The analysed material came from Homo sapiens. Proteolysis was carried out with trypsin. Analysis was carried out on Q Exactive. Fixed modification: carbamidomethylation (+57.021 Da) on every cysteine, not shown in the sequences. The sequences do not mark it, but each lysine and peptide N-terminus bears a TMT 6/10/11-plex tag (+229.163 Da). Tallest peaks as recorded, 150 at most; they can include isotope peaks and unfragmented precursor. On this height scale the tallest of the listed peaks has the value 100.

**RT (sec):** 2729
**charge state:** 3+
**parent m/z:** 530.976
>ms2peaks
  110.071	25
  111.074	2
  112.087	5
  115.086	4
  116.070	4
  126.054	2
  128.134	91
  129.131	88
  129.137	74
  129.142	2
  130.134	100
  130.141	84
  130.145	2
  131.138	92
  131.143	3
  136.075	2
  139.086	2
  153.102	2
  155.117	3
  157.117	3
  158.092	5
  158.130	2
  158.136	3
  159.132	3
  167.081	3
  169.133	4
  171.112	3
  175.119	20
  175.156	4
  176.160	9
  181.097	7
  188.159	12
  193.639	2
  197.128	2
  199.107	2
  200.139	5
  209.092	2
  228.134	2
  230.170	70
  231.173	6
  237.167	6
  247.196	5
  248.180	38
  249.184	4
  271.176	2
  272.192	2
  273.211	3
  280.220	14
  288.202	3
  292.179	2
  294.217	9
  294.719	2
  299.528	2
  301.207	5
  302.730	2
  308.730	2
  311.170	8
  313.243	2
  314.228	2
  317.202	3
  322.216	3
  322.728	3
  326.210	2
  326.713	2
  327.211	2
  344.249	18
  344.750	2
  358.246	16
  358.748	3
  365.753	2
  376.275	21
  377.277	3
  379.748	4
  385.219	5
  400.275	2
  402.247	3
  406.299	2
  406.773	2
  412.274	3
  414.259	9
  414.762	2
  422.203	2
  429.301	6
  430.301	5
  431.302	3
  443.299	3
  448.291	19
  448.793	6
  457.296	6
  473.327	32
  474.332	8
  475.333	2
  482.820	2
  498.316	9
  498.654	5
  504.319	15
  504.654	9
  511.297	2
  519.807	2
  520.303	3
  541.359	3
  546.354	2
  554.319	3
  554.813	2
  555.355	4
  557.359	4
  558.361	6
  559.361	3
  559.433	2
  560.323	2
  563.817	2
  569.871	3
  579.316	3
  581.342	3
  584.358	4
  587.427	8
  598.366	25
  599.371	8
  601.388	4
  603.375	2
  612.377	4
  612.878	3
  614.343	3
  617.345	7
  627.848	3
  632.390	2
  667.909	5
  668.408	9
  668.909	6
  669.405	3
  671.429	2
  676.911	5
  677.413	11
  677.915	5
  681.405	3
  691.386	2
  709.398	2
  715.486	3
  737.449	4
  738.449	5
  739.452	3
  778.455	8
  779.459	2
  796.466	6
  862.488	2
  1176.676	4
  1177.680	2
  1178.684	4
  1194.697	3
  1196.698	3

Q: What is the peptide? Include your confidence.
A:
1. KQPT[Phospho]PVNIR: high

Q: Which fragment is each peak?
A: 112.09 = imm R-NH3 | 128.13 = reporter ion | 129.13 = reporter ion | 129.14 = reporter ion | 129.14 = reporter ion | 130.13 = reporter ion | 130.14 = reporter ion | 130.15 = reporter ion | 131.14 = reporter ion | 131.14 = reporter ion | 158.09 = y1-NH3+ | 175.12 = y1+ | 230.17 = whole tag | 231.17 = whole tag isotope | 271.18 = y2-NH3+ | 288.20 = y2+ | 294.22 = b1++ | 294.72 = b1++ isotope | 311.17 = internal PVN | 358.25 = b2++ | 358.75 = b2++ isotope | 385.22 = y3-NH3+ | 402.25 = y3+ | 406.77 = b3++ | 448.29 = b4-H3PO4++ | 448.79 = b4-H3PO4++ isotope | 498.32 = prec-H3PO4+++ | 498.65 = prec-H3PO4+++ isotope | 546.35 = b6-H3PO4++ | 559.43 = a1+ | 581.34 = y5-NH3+ | 587.43 = b1+ | 598.37 = y5+ | 599.37 = y5+ isotope | 603.38 = b7-H3PO4++ | 681.41 = y6-H3PO4+ | 715.49 = b2+ | 778.46 = y7-H3PO4+ | 779.46 = y7-H3PO4+ isotope

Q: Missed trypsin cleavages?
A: 1, after K1.

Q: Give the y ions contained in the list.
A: y1, y2, y3 and y5.